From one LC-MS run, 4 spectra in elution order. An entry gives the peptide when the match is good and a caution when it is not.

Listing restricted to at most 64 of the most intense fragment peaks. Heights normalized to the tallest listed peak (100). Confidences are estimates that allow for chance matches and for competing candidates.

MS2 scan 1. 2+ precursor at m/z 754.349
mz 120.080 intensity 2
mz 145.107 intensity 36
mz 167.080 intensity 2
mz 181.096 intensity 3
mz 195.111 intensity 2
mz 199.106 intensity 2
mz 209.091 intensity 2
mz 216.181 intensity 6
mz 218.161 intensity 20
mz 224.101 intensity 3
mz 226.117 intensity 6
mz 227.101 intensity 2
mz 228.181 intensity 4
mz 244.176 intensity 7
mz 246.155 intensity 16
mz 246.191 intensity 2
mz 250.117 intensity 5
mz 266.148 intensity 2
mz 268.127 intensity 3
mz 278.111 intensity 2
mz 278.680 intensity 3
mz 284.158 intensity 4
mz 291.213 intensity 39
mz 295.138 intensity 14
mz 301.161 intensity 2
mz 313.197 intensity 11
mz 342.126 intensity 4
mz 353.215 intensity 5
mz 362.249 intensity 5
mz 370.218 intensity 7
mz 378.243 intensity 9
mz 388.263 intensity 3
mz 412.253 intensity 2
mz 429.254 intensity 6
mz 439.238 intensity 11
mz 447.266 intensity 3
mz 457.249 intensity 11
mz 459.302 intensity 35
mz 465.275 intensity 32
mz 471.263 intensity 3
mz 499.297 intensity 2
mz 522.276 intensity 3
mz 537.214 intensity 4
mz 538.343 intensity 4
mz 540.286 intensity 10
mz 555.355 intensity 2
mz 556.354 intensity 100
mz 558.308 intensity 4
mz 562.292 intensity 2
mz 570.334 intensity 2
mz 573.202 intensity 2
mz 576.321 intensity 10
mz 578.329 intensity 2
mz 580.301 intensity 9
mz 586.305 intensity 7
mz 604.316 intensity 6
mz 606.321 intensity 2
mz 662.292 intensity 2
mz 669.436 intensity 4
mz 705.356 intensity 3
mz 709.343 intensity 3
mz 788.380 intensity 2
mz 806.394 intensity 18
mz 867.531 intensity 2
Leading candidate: (+144.10)-VS(+79.97)GSFPEDSSK(+144.10) (0.98)
Taxon: Homo sapiens
Peaks accounted for:
mz 120.080 intensity 2 [immonium F]
mz 145.107 intensity 36 [tag ion]
mz 167.080 intensity 2 [unknown]
mz 181.096 intensity 3 [unknown]
mz 195.111 intensity 2 [unknown]
mz 199.106 intensity 2 [unknown]
mz 209.091 intensity 2 [unknown]
mz 216.181 intensity 6 [a1]
mz 218.161 intensity 20 [unknown]
mz 224.101 intensity 3 [unknown]
mz 226.117 intensity 6 [unknown]
mz 227.101 intensity 2 [unknown]
mz 228.181 intensity 4 [unknown]
mz 244.176 intensity 7 [b1]
mz 246.155 intensity 16 [unknown]
mz 246.191 intensity 2 [unknown]
mz 250.117 intensity 5 [unknown]
mz 266.148 intensity 2 [unknown]
mz 268.127 intensity 3 [unknown]
mz 278.111 intensity 2 [unknown]
mz 278.680 intensity 3 [unknown]
mz 284.158 intensity 4 [unknown]
mz 291.213 intensity 39 [y1]
mz 295.138 intensity 14 [unknown]
mz 301.161 intensity 2 [unknown]
mz 313.197 intensity 11 [b2-H3PO4]
mz 342.126 intensity 4 [PED internal]
mz 353.215 intensity 5 [unknown]
mz 362.249 intensity 5 [unknown]
mz 370.218 intensity 7 [b3-H3PO4]
mz 378.243 intensity 9 [y2]
mz 388.263 intensity 3 [unknown]
mz 412.253 intensity 2 [unknown]
mz 429.254 intensity 6 [unknown]
mz 439.238 intensity 11 [unknown]
mz 447.266 intensity 3 [y3-H2O]
mz 457.249 intensity 11 [b4-H3PO4]
mz 459.302 intensity 35 [unknown]
mz 465.275 intensity 32 [y3]
mz 471.263 intensity 3 [unknown]
mz 499.297 intensity 2 [unknown]
mz 522.276 intensity 3 [unknown]
mz 537.214 intensity 4 [b4-H2O]
mz 538.343 intensity 4 [unknown]
mz 540.286 intensity 10 [unknown]
mz 555.355 intensity 2 [unknown]
mz 556.354 intensity 100 [unknown]
mz 558.308 intensity 4 [unknown]
mz 562.292 intensity 2 [y4-H2O]
mz 570.334 intensity 2 [unknown]
mz 573.202 intensity 2 [unknown]
mz 576.321 intensity 10 [unknown]
mz 578.329 intensity 2 [unknown]
mz 580.301 intensity 9 [y4]
mz 586.305 intensity 7 [unknown]
mz 604.316 intensity 6 [b5-H3PO4]
mz 606.321 intensity 2 [unknown]
mz 662.292 intensity 2 [unknown]
mz 669.436 intensity 4 [unknown]
mz 705.356 intensity 3 [parent-H3PO4 2+]
mz 709.343 intensity 3 [y5]
mz 788.380 intensity 2 [y6-H2O]
mz 806.394 intensity 18 [y6]
mz 867.531 intensity 2 [unknown]

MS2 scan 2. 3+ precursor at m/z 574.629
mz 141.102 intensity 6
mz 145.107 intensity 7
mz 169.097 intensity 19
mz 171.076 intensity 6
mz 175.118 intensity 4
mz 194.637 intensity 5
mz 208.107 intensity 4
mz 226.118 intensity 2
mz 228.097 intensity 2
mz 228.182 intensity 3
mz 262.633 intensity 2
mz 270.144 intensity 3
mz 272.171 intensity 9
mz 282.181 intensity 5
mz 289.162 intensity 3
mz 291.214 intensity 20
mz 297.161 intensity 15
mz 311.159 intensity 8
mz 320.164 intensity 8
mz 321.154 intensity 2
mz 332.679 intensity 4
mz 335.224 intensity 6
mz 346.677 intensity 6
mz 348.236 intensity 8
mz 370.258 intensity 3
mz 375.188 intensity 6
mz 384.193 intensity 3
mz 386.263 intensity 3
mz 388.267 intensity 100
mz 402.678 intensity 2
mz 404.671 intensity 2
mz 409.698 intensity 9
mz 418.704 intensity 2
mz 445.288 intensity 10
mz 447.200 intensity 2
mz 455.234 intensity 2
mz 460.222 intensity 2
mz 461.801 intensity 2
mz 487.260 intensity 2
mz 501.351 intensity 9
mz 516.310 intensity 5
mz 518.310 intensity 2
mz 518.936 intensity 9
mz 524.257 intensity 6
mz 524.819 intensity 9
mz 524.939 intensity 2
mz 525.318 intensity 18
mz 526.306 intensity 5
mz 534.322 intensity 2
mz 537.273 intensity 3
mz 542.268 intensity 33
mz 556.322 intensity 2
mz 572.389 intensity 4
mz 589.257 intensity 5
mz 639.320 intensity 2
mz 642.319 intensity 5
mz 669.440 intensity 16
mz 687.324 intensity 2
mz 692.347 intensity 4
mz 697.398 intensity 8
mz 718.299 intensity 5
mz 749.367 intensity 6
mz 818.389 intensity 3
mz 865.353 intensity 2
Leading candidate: (+144.10)-GSPSS(+79.97)PAGSTPAIPK(+144.10) (0.70); else (+144.10)-GSPS(+79.97)SPAGSTPAIPK(+144.10) (0.30)
Taxon: Homo sapiens
Peaks accounted for (best match):
mz 141.102 intensity 6 [PA-CO internal]
mz 145.107 intensity 7 [tag ion]
mz 169.097 intensity 19 [PA internal]
mz 171.076 intensity 6 [unknown]
mz 175.118 intensity 4 [unknown]
mz 194.637 intensity 5 [y2 2+]
mz 208.107 intensity 4 [unknown]
mz 226.118 intensity 2 [PAG internal]
mz 228.097 intensity 2 [unknown]
mz 228.182 intensity 3 [unknown]
mz 262.633 intensity 2 [unknown]
mz 270.144 intensity 3 [TPA internal]
mz 272.171 intensity 9 [unknown]
mz 282.181 intensity 5 [PAI internal]
mz 289.162 intensity 3 [b2]
mz 291.214 intensity 20 [y1]
mz 297.161 intensity 15 [unknown]
mz 311.159 intensity 8 [unknown]
mz 320.164 intensity 8 [unknown]
mz 321.154 intensity 2 [unknown]
mz 332.679 intensity 4 [unknown]
mz 335.224 intensity 6 [y5 2+]
mz 346.677 intensity 6 [unknown]
mz 348.236 intensity 8 [unknown]
mz 370.258 intensity 3 [y2-H2O]
mz 375.188 intensity 6 [unknown]
mz 384.193 intensity 3 [unknown]
mz 386.263 intensity 3 [unknown]
mz 388.267 intensity 100 [y2]
mz 402.678 intensity 2 [unknown]
mz 404.671 intensity 2 [unknown]
mz 409.698 intensity 9 [unknown]
mz 418.704 intensity 2 [unknown]
mz 445.288 intensity 10 [unknown]
mz 447.200 intensity 2 [unknown]
mz 455.234 intensity 2 [b4-H2O]
mz 460.222 intensity 2 [unknown]
mz 461.801 intensity 2 [unknown]
mz 487.260 intensity 2 [unknown]
mz 501.351 intensity 9 [y3]
mz 516.310 intensity 5 [unknown]
mz 518.310 intensity 2 [unknown]
mz 518.936 intensity 9 [unknown]
mz 524.257 intensity 6 [unknown]
mz 524.819 intensity 9 [unknown]
mz 524.939 intensity 2 [unknown]
mz 525.318 intensity 18 [unknown]
mz 526.306 intensity 5 [unknown]
mz 534.322 intensity 2 [unknown]
mz 537.273 intensity 3 [unknown]
mz 542.268 intensity 33 [b5-H3PO4]
mz 556.322 intensity 2 [unknown]
mz 572.389 intensity 4 [y4]
mz 589.257 intensity 5 [unknown]
mz 639.320 intensity 2 [b6-H3PO4]
mz 642.319 intensity 5 [unknown]
mz 669.440 intensity 16 [y5]
mz 687.324 intensity 2 [unknown]
mz 692.347 intensity 4 [unknown]
mz 697.398 intensity 8 [unknown]
mz 718.299 intensity 5 [unknown]
mz 749.367 intensity 6 [unknown]
mz 818.389 intensity 3 [unknown]
mz 865.353 intensity 2 [b8]

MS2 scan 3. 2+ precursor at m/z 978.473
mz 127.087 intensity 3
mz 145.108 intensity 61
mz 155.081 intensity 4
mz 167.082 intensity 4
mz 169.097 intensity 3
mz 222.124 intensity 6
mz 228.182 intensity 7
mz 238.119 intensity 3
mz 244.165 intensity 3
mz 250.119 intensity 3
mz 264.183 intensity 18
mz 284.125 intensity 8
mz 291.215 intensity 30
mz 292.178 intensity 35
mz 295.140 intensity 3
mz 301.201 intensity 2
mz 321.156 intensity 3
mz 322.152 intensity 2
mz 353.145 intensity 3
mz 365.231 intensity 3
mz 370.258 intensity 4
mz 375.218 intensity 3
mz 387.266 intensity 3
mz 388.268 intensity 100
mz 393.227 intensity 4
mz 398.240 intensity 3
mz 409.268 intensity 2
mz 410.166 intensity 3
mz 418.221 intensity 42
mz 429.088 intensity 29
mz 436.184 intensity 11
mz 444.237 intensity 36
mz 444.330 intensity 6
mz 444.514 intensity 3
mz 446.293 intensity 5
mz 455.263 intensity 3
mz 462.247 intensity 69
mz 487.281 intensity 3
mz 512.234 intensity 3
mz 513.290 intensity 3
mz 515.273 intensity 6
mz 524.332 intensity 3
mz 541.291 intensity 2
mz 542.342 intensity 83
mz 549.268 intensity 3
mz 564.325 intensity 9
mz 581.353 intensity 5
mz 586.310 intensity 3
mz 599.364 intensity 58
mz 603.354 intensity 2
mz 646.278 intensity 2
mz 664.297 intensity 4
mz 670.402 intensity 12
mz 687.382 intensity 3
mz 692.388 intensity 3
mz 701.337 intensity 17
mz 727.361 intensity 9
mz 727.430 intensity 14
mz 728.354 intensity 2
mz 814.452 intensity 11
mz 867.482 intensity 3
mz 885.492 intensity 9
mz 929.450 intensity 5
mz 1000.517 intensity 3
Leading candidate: (+144.10)-FTS(+79.97)PADLDASGAGPGPK(+144.10) (0.99)
Taxon: Homo sapiens
Peaks accounted for:
mz 127.087 intensity 3 [GP-CO internal]
mz 145.108 intensity 61 [tag ion]
mz 155.081 intensity 4 [GP internal]
mz 167.082 intensity 4 [unknown]
mz 169.097 intensity 3 [PA internal]
mz 222.124 intensity 6 [unknown]
mz 228.182 intensity 7 [unknown]
mz 238.119 intensity 3 [unknown]
mz 244.165 intensity 3 [unknown]
mz 250.119 intensity 3 [unknown]
mz 264.183 intensity 18 [a1]
mz 284.125 intensity 8 [PAD internal]
mz 291.215 intensity 30 [y1]
mz 292.178 intensity 35 [b1]
mz 295.140 intensity 3 [unknown]
mz 301.201 intensity 2 [unknown]
mz 321.156 intensity 3 [unknown]
mz 322.152 intensity 2 [unknown]
mz 353.145 intensity 3 [unknown]
mz 365.231 intensity 3 [a2]
mz 370.258 intensity 4 [y2-H2O]
mz 375.218 intensity 3 [b2-H2O]
mz 387.266 intensity 3 [unknown]
mz 388.268 intensity 100 [y2]
mz 393.227 intensity 4 [b2]
mz 398.240 intensity 3 [unknown]
mz 409.268 intensity 2 [unknown]
mz 410.166 intensity 3 [unknown]
mz 418.221 intensity 42 [unknown]
mz 429.088 intensity 29 [unknown]
mz 436.184 intensity 11 [unknown]
mz 444.237 intensity 36 [unknown]
mz 444.330 intensity 6 [unknown]
mz 444.514 intensity 3 [unknown]
mz 446.293 intensity 5 [unknown]
mz 455.263 intensity 3 [unknown]
mz 462.247 intensity 69 [b3-H3PO4]
mz 487.281 intensity 3 [unknown]
mz 512.234 intensity 3 [PADLD internal]
mz 513.290 intensity 3 [unknown]
mz 515.273 intensity 6 [unknown]
mz 524.332 intensity 3 [y4-H2O]
mz 541.291 intensity 2 [unknown]
mz 542.342 intensity 83 [y4]
mz 549.268 intensity 3 [unknown]
mz 564.325 intensity 9 [unknown]
mz 581.353 intensity 5 [unknown]
mz 586.310 intensity 3 [unknown]
mz 599.364 intensity 58 [y5]
mz 603.354 intensity 2 [unknown]
mz 646.278 intensity 2 [unknown]
mz 664.297 intensity 4 [unknown]
mz 670.402 intensity 12 [y6]
mz 687.382 intensity 3 [unknown]
mz 692.388 intensity 3 [unknown]
mz 701.337 intensity 17 [unknown]
mz 727.361 intensity 9 [unknown]
mz 727.430 intensity 14 [y7]
mz 728.354 intensity 2 [unknown]
mz 814.452 intensity 11 [y8]
mz 867.482 intensity 3 [y9-H2O]
mz 885.492 intensity 9 [y9]
mz 929.450 intensity 5 [unknown]
mz 1000.517 intensity 3 [y10]

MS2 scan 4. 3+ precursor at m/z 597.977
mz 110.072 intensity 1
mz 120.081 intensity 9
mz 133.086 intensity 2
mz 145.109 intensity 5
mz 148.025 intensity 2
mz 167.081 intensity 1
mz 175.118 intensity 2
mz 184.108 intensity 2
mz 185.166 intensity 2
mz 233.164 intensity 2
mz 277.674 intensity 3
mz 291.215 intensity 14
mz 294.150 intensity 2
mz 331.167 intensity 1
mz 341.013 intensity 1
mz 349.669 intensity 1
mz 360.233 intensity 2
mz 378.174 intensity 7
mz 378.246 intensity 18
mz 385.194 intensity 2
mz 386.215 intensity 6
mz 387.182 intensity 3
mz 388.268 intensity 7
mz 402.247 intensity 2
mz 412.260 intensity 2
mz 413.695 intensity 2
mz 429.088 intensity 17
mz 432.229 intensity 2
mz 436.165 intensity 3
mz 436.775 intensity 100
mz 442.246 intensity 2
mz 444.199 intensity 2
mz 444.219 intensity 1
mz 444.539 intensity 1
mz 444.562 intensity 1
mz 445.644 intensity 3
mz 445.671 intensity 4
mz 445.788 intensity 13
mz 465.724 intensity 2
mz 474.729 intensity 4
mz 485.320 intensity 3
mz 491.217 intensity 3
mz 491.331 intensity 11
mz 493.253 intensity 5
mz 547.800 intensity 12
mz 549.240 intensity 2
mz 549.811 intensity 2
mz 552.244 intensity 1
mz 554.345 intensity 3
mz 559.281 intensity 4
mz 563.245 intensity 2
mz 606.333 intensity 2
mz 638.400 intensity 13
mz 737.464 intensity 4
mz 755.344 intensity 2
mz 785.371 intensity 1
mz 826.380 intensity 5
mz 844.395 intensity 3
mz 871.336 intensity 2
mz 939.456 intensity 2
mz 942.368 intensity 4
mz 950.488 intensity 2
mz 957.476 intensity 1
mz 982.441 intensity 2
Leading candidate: (+144.10)-ADTSS(+79.97)QGALVFLSK(+144.10) (0.50); else (+144.10)-ADTS(+79.97)SQGALVFLSK(+144.10) (0.45)
Taxon: Homo sapiens
Peaks accounted for (best match):
mz 110.072 intensity 1 [unknown]
mz 120.081 intensity 9 [immonium F]
mz 133.086 intensity 2 [unknown]
mz 145.109 intensity 5 [tag ion]
mz 148.025 intensity 2 [unknown]
mz 167.081 intensity 1 [unknown]
mz 175.118 intensity 2 [unknown]
mz 184.108 intensity 2 [unknown]
mz 185.166 intensity 2 [unknown]
mz 233.164 intensity 2 [unknown]
mz 277.674 intensity 3 [unknown]
mz 291.215 intensity 14 [y1]
mz 294.150 intensity 2 [unknown]
mz 331.167 intensity 1 [unknown]
mz 341.013 intensity 1 [unknown]
mz 349.669 intensity 1 [unknown]
mz 360.233 intensity 2 [y2-H2O]
mz 378.174 intensity 7 [unknown]
mz 378.246 intensity 18 [y2]
mz 385.194 intensity 2 [unknown]
mz 386.215 intensity 6 [unknown]
mz 387.182 intensity 3 [unknown]
mz 388.268 intensity 7 [unknown]
mz 402.247 intensity 2 [unknown]
mz 412.260 intensity 2 [unknown]
mz 413.695 intensity 2 [unknown]
mz 429.088 intensity 17 [unknown]
mz 432.229 intensity 2 [unknown]
mz 436.165 intensity 3 [unknown]
mz 436.775 intensity 100 [unknown]
mz 442.246 intensity 2 [unknown]
mz 444.199 intensity 2 [unknown]
mz 444.219 intensity 1 [unknown]
mz 444.539 intensity 1 [unknown]
mz 444.562 intensity 1 [unknown]
mz 445.644 intensity 3 [unknown]
mz 445.671 intensity 4 [unknown]
mz 445.788 intensity 13 [unknown]
mz 465.724 intensity 2 [unknown]
mz 474.729 intensity 4 [unknown]
mz 485.320 intensity 3 [unknown]
mz 491.217 intensity 3 [unknown]
mz 491.331 intensity 11 [y3]
mz 493.253 intensity 5 [unknown]
mz 547.800 intensity 12 [unknown]
mz 549.240 intensity 2 [unknown]
mz 549.811 intensity 2 [unknown]
mz 552.244 intensity 1 [unknown]
mz 554.345 intensity 3 [unknown]
mz 559.281 intensity 4 [unknown]
mz 563.245 intensity 2 [unknown]
mz 606.333 intensity 2 [unknown]
mz 638.400 intensity 13 [y4]
mz 737.464 intensity 4 [y5]
mz 755.344 intensity 2 [unknown]
mz 785.371 intensity 1 [unknown]
mz 826.380 intensity 5 [unknown]
mz 844.395 intensity 3 [b8-H3PO4]
mz 871.336 intensity 2 [b7]
mz 939.456 intensity 2 [unknown]
mz 942.368 intensity 4 [b8]
mz 950.488 intensity 2 [unknown]
mz 957.476 intensity 1 [b9-H3PO4]
mz 982.441 intensity 2 [unknown]

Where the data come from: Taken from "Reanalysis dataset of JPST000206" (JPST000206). Sample source (organism): Homo sapiens. Quantitative phosphoproteomics comparing a metastatic clone of the colorectal cancer cell line HCT116 with its non-metastatic parent clone. IMAC phosphopeptide enrichment, iTRAQ labelling (metastatic 116/117, parent 114/115), SCX fractionation, reversed-phase LC-MS/MS on LTQ Orbitrap Velos with HCD or CID fragmentation. Experimental condition: strain: HCT116; material: cells; extract: IMAC phosphopeptide enrichment; itraq mix: metastatic clone (116, 117) and non-metastatic parent clone (114, 115). Proteolytic enzyme: trypsin. Measurements were performed with LTQ Orbitrap Velos as the instrument.